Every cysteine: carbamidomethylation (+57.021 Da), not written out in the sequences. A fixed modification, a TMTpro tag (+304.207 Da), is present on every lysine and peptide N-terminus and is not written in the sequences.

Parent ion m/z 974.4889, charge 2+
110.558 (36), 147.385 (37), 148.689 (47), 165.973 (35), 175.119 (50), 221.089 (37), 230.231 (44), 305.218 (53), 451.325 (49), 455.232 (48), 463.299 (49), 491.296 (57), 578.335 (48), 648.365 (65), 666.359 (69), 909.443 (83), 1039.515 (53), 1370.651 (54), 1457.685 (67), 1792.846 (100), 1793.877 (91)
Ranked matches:
  WSAMEIMEAYSVAR - very likely, 90%
Elemental formula: C80[13C]7H135N19[15N]2O25S2 | Calculated monoisotopic mass: 1946.9555 Da | Share of listed intensity explained: 50% | Cleavages seen: 5 of 13 | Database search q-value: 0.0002 | Precursor neutral mass: 1946.963 Da
Peaks accounted for: y1 175.119, cleaved tag 305.218, a1 463.299, b1 491.296, b2 578.335, y6 666.359, b5 909.443, y9 1039.515, y12 1370.651, y13 1457.685

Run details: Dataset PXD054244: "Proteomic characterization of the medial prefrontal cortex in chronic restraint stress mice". Sample source (organism): Mus musculus. Recorded for this sample: material: medial prefrontal cortex. The sample was digested using trypsin. The instrument used was Orbitrap Fusion Lumos.